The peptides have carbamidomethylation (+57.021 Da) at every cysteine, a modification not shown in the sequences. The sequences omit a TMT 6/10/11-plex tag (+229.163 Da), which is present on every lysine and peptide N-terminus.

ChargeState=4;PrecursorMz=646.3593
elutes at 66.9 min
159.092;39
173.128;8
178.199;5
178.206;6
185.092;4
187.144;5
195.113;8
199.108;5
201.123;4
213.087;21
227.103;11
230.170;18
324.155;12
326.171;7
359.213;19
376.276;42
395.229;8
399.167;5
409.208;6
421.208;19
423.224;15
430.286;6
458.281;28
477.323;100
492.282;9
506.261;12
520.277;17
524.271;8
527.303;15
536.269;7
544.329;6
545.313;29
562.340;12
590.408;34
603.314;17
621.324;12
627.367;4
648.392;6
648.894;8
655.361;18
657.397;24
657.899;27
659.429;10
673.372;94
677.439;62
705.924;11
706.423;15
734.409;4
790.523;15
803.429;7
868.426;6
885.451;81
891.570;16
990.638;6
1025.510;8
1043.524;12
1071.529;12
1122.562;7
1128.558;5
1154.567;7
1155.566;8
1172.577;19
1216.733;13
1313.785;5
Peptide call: EVSQPDWTPPPEVTLSLTK
Reliability: almost certain
Formula: C112[13C]8H190N24[15N]2O36
Calculated monoisotopic mass: 2581.4045 Da
Precursor error: +1.4 ppm
Share of listed intensity explained: 87%
Cleavages seen: 16 of 18
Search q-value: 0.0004
Protein: Protein disulfide-isomerase A4 (Pdia4, P08003)
Protein positions: 159-177
Measured neutral mass: 2581.408 Da
Order not shown by the fragments: P5-D6, P11-E12
What each peak is:
159.092;39 immonium W
173.128;8 internal-VT-CO
178.199;5 ?
178.206;6 ?
185.092;4 internal-PD-CO
187.144;5 ?
195.113;8 internal-PP
199.108;5 internal-TP
201.123;4 internal-VT
213.087;21 internal-PD
227.103;11 internal-PE
230.170;18 cleaved tag
324.155;12 internal-PPE
326.171;7 internal-PEV
359.213;19 b1
376.276;42 y1
395.229;8 ?
399.167;5 internal-PDW
409.208;6 ?
421.208;19 internal-PPPE
423.224;15 internal-PPEV
430.286;6 a2
458.281;28 b2
477.323;100 y2
492.282;9 ?
506.261;12 ?
520.277;17 internal-PPPEV
524.271;8 internal-PPEVT
527.303;15 b3-H2O
536.269;7 ?
544.329;6 ?
545.313;29 b3
562.340;12 ?
590.408;34 y3
603.314;17 ?
621.324;12 internal-PPPEVT
627.367;4 ?
648.392;6 y10-H2O++
648.894;8 y10-H2O++ iso1
655.361;18 b4-H2O
657.397;24 y10++
657.899;27 y10++ iso1
659.429;10 y4-H2O
673.372;94 b4
677.439;62 y4
705.924;11 y11++
706.423;15 y11++ iso1
734.409;4 ?
790.523;15 y5
803.429;7 ?
868.426;6 b6-NH3
885.451;81 b6
891.570;16 y6
990.638;6 y7
1025.510;8 ?
1043.524;12 ?
1071.529;12 b7
1122.562;7 ?
1128.558;5 ?
1154.567;7 b8-H2O
1155.566;8 b8-H2O iso1
1172.577;19 b8
1216.733;13 y9
1313.785;5 y10

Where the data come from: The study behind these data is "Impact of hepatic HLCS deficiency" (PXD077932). Sample origin: Mus musculus. Sample conditions: run type: fraction series; material: liver; genotype: Hlcs floxed; time: 24 h fasted; tmt mix: eGFP-injected control and iCre-injected Hlcs liver knockout; fraction: 3. Proteolysis was carried out with trypsin. Tandem mass spectra were obtained on Orbitrap Fusion Lumos by means of HCD fragmentation.